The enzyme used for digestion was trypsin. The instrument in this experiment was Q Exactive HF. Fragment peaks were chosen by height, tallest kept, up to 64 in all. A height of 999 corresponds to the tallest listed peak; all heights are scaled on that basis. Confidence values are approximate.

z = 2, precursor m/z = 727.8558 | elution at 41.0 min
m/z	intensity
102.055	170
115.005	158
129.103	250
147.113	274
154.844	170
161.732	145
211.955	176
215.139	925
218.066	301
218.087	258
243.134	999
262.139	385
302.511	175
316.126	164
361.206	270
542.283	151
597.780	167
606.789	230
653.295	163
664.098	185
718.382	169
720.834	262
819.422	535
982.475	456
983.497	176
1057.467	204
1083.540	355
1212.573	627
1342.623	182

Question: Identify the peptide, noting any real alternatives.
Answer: LEETYTNKDVDK - 99%

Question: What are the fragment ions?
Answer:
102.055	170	immonium E
115.005	158	?
129.103	250	y1-18
147.113	274	y1
154.844	170	?
161.732	145	?
211.955	176	?
215.139	925	a2
218.066	301	?
218.087	258	?
243.134	999	b2
262.139	385	y2
302.511	175	?
316.126	164	?
361.206	270	y3
542.283	151	?
597.780	167	y10-18^2+
606.789	230	y10^2+
653.295	163	?
664.098	185	?
718.382	169	y6
720.834	262	?
819.422	535	y7
982.475	456	y8
983.497	176	?
1057.467	204	?
1083.540	355	y9
1212.573	627	y10
1342.623	182	?

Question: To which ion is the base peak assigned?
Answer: Ion b2 is the peak at m/z 243.134: the first 2 residues (LE), charge 1+.